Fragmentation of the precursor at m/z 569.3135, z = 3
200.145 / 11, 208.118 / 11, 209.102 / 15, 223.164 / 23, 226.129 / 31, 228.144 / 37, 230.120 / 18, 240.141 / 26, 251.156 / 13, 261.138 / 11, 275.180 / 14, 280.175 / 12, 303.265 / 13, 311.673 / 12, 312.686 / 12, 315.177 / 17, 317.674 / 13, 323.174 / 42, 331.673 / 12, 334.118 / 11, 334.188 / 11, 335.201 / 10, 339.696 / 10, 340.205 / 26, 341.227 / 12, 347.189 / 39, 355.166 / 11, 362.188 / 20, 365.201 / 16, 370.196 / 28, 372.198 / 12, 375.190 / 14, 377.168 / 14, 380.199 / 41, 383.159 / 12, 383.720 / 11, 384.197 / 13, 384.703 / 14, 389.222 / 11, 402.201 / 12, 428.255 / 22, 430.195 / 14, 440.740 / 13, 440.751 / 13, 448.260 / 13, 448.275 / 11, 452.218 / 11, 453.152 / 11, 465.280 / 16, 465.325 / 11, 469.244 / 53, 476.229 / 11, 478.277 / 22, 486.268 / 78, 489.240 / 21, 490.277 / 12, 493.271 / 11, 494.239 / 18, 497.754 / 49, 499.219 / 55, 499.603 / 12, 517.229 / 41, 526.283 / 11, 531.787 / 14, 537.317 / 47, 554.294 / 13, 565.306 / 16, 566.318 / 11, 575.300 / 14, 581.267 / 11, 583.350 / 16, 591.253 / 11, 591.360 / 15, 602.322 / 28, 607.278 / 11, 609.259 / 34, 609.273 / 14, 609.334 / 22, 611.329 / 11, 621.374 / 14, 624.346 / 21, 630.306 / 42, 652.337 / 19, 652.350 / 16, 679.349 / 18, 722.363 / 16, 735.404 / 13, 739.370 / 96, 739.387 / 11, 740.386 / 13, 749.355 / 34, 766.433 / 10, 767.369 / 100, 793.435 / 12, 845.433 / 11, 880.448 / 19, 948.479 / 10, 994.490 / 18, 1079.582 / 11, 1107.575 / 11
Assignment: DSGKELHINLIPNKQ [99%]
Molecular formula: C74H124N22O24 | Mass error: +1.6 ppm | Bonds covered: 8 of 14 | Order taken from the database: D1-E5, N13-Q15
Peaks accounted for: 375.190 = b7-H2O++; 389.222 = y3; 402.201 = int SGKE; 469.244 = y4-NH3; 478.277 = int LHIN; 486.268 = y4; 489.240 = b9-NH3++; 497.754 = b9++; 499.219 = b5-H2O; 517.229 = b5; 554.294 = b10++; 602.322 = b11-NH3++; 630.306 = b6; 739.370 = a7; 749.355 = b7-H2O; 767.369 = b7; 880.448 = b8; 994.490 = b9; 1079.582 = a10; 1107.575 = b10

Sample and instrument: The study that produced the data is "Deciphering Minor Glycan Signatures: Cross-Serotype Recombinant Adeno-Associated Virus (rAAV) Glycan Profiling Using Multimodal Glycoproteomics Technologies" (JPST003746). Recorded for this sample: organism: adeno-associated virus (recombinant vector); strain: AAV serotype 5; material: purified recombinant AAV vector preparation. Protein cleavage by Asp-N. Instrument: timsTOF fleX MALDI-2.